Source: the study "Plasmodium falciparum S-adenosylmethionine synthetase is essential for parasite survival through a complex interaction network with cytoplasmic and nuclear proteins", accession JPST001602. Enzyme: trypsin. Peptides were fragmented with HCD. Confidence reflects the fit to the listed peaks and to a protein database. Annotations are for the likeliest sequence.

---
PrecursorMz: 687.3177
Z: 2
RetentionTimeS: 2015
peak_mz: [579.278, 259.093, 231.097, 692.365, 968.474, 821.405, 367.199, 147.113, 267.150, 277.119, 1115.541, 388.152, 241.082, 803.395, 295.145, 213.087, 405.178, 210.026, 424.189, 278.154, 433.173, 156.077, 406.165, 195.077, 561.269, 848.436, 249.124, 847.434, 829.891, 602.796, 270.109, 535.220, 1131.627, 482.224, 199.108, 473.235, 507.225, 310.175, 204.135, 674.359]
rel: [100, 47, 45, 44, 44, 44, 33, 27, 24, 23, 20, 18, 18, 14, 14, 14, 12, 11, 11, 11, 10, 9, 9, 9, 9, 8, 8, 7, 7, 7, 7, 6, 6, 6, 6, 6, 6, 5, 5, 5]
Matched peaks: y1+ 147.113, y2+ 310.175, y3+ 367.199, y4+ 482.224, y5+ 579.278, y6+ 692.365, y7+ 821.405, y8+ 968.474, y9+ 1115.541, b2+ 259.093, b3+ 406.165, y5-H2O+ 561.269, y6-H2O+ 674.359, y7-H2O+ 803.395, b2-H2O+ 241.082, b3-H2O+ 388.152, b4-H2O+ 535.220, a2+ 231.097, internal PD 213.087, internal EF-CO 249.124, internal FF-CO 267.150, internal PDG 270.109, internal EF 277.119, internal FF 295.145, internal EFF 424.189, internal PDGY 433.173
Sequence: EEFFELPDGYK
Confidence in the match: firm, 99%
Theoretical neutral mass: 1372.6187 Da
Error: +1.6 ppm
Matched intensity: 84%
Bonds covered: 9 of 10
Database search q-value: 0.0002
Observed mass: 1372.621 Da
Order taken from the database: none